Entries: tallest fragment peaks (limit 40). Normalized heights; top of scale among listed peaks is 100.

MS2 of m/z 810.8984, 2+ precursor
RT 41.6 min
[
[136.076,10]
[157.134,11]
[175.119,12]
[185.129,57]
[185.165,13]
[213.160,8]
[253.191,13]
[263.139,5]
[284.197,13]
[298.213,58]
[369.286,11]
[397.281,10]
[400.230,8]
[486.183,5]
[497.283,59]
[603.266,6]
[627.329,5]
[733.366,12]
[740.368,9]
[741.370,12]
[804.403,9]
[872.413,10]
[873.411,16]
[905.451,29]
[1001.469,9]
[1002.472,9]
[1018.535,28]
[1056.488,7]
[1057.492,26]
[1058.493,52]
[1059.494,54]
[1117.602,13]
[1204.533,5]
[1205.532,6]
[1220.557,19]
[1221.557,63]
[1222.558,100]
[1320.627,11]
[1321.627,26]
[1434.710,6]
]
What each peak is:
  905.451 y8
  1018.535 y9
  1117.602 y10
  175.119 y1
  733.366 y6
  804.403 y7
  1056.488 b11-NH3
  603.266 b6
  486.183 b5-H2O
Putative IDs:
1) TTDGEVITAGQMLER 99%
Chemical formula: C66H113N19O26S; Explained intensity: 14%; Bonds covered: 6 of 14; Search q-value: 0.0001; From protein: ABC transporter (sll0912, P74317); Protein positions: 414-428; Precursor neutral mass: 1619.782 Da; Stretches of unproven order: T1-E5, G10-E14

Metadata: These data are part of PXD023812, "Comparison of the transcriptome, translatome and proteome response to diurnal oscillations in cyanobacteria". Sample from Synechocystis sp. PCC 6803 substr. GT-I. Sample details: strain: PCC 6803 substrain GT-I; material: cells; medium: BG-11; setting: turbidostat photobioreactor, artificial day-night light regime, 7% CO2. Proteins were subjected to digestion with trypsin. Which instrument and fragmentation? Q Exactive HF and HCD.